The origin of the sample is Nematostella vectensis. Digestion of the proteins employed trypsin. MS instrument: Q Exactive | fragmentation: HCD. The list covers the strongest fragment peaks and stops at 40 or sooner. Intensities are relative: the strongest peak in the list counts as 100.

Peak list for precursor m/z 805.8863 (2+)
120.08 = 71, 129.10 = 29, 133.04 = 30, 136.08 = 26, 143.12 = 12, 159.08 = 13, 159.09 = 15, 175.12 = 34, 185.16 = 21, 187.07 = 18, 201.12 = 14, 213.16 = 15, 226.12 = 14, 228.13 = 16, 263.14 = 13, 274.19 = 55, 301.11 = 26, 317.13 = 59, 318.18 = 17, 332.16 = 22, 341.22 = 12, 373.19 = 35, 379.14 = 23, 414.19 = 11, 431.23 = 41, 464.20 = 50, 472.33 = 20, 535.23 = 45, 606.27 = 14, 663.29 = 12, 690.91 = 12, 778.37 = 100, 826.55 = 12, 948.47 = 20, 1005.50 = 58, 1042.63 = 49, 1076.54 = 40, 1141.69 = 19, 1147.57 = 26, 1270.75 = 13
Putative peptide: [Carbamyl]-LC[Carbamidomethyl]FAAGGIPYEDVR [highly likely, 90%]
Modified residues: carbamylation on the N-terminus and carbamidomethylation on C2
Elemental formula: C71H107N19O22S
Calculated monoisotopic mass: 1609.7559 Da
Matched intensity: 66%
Source protein: glutathione transferase (NEMVEDRAFT_v1g236609, A7RT47)
Protein's organism: Nematostella vectensis
Observed mass: 1609.758 Da
Residues the ladder does not order: L1-C2, G7-I8, P9-D12
Fragment ions: 120.08 = F immonium; 129.10 = a1; 133.04 = C(cam) immonium; 136.08 = Y immonium; 175.12 = y1; 228.13 = internal-GGI; 274.19 = y2; 317.13 = b2; 379.14 = internal-C[Carbamidomethyl]FA; 431.23 = internal-GIPY; 464.20 = b3; 535.23 = b4; 606.27 = b5; 663.29 = b6; 778.37 = y6; 948.47 = y8; 1005.50 = y9; 1076.54 = y10; 1147.57 = y11